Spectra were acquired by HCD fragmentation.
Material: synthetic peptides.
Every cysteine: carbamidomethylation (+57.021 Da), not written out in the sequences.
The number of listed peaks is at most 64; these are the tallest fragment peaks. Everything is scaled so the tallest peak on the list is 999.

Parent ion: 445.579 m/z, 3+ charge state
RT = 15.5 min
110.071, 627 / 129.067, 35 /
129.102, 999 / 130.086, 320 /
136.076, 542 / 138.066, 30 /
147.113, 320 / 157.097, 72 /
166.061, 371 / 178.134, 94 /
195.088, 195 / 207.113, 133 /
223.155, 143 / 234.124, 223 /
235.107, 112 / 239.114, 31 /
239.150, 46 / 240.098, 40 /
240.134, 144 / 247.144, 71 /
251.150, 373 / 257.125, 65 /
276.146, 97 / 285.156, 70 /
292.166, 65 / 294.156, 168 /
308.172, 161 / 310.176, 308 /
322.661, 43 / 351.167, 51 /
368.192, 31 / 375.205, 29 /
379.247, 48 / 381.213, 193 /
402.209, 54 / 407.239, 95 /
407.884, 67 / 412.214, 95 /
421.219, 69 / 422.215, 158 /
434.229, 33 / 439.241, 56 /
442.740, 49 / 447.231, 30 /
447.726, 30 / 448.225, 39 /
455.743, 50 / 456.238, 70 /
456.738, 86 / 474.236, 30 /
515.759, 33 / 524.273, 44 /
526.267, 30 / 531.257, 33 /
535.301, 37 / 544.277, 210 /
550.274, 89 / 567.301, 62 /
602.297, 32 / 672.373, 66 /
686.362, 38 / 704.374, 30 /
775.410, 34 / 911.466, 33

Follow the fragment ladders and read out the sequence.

At charge 3+, a precursor m/z of 445.579 gives a neutral mass of 1333.715 Da.

y series read C-terminus first; origin at water plus a proton (19.018):
y1 147.113: +128.095 = K
y2 310.176: +163.063 = Y
y3 381.213: +71.037 = A
y4 544.277: +163.064 = Y
y5 672.373: +128.096 = K
The whole peptide (MH+) lies 662.35 above the last y ion, matching a gap of unknown composition

The b series is read from the N-terminus and starts from a proton (1.007):
b2 251.150: +250.143 = possibly H + L/I (order not shown)
b3 308.172: +57.022 = G
b4 407.239: +99.067 = V
b5 535.301: +128.062 = Q

From b 535.301, y 672.373 and the neutral mass: 128.06 = Q

Result: (250.143 Da)GVQQKYAYK, incomplete where a mass is shown.

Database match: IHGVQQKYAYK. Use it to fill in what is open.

- IH: calculated 250.143, observed 250.143
Peptide mass: 1333.714 Da (calculated).

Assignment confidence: 99%
Peak identities: 110.071 immonium H; 129.102 y1-H2O; 130.086 y1-NH3; 136.076 immonium Y; 147.113 y1; 157.097 int(GV); 195.088 int(HG); 207.113 int(YA-CO); 223.155 a2; 235.107 int(YA); 251.150 b2; 257.125 int(QQ); 285.156 int(GVQ); 292.166 y2-H2O; 294.156 int(HGV); 308.172 b3; 310.176 y2; 379.247 a4; 381.213 y3; 407.239 b4; 407.884 y10+++; 422.215 int(HGVQ); 456.238 y7-NH3++; 526.267 y4-H2O; 535.301 b5; 544.277 y4; 672.373 y5; 911.466 y7-NH3